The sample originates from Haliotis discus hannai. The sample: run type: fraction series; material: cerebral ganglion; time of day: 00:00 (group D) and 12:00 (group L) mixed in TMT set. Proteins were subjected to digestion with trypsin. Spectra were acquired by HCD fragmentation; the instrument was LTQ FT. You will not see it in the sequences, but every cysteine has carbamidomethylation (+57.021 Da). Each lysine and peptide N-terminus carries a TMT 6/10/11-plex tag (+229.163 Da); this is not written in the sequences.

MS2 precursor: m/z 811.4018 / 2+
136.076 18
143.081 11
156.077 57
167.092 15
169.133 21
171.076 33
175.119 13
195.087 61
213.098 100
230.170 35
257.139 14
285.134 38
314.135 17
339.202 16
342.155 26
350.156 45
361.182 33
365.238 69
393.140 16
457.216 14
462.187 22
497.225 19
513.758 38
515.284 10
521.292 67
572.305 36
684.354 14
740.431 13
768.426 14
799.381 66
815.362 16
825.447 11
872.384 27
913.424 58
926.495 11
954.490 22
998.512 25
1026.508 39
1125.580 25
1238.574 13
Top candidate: YQYDNLVFHGH [0.99]
Modifications: only the fixed ones
Elemental formula: C73[13C]4H105N18[15N]O20
Share of listed intensity explained: 66%
Backbone bonds with an ion: 9 of 10
Measured neutral mass: 1620.789 Da
Cleavage: one end was not made by the enzyme
Fragment ions: [(213.098, "y2"), (365.238, "a1"), (521.292, "b2"), (799.381, "b4"), (195.087, "y2-H2O"), (913.424, "b5"), (156.077, "y1"), (350.156, "y3"), (1026.508, "b6"), (285.134, "internal-FH"), (230.170, "cleaved tag"), (342.155, "internal-FHG"), (998.512, "a6"), (1125.580, "b7"), (497.225, "y4"), (136.076, "immonium Y"), (393.140, "internal-YDN"), (684.354, "b3"), (257.139, "internal-FH-CO")]